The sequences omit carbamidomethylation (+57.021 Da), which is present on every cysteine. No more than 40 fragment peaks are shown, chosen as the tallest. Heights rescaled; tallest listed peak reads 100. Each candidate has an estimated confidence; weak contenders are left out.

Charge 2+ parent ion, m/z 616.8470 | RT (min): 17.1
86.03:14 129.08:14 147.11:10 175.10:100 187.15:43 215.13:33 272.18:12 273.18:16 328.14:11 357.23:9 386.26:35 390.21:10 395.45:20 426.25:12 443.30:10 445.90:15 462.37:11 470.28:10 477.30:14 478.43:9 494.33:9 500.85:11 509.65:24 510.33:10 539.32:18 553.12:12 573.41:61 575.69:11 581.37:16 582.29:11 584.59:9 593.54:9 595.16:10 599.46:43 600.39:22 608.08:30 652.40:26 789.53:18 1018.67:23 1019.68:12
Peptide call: TLGATHLINHR
Probability: 99%
Elemental formula: C53H89N19O15; Calculated mass: 1231.6786 Da; Error: +0.7 ppm; Protein match: Quinone oxidoreductase, putative (TGME49_244870, S8GFI4); Species: Toxoplasma gondii; Neutral mass: 1231.679 Da; Order taken from the database: T1-L2, T5-H6, N9-H10
What each peak is:
m/z 86.03: imm(L/I)
m/z 175.10: y1
m/z 187.15: a2
m/z 215.13: b2
m/z 272.18: b3
m/z 395.45: y6^2 or b8-H2O^2
m/z 426.25: y3
m/z 445.90: y7^2
m/z 539.32: y4
m/z 581.37: b6
m/z 608.08: parent-H2O^2
m/z 652.40: y5
m/z 789.53: y6 or b8-H2O
m/z 1018.67: y9
m/z 1019.68: y9 isotope

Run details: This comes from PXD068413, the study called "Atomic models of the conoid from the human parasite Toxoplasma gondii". The sample originates from Toxoplasma gondii. Digest: trypsin. Tandem mass spectra were obtained on Orbitrap Eclipse. The fragment scans are low resolution (about ±0.5 m/z).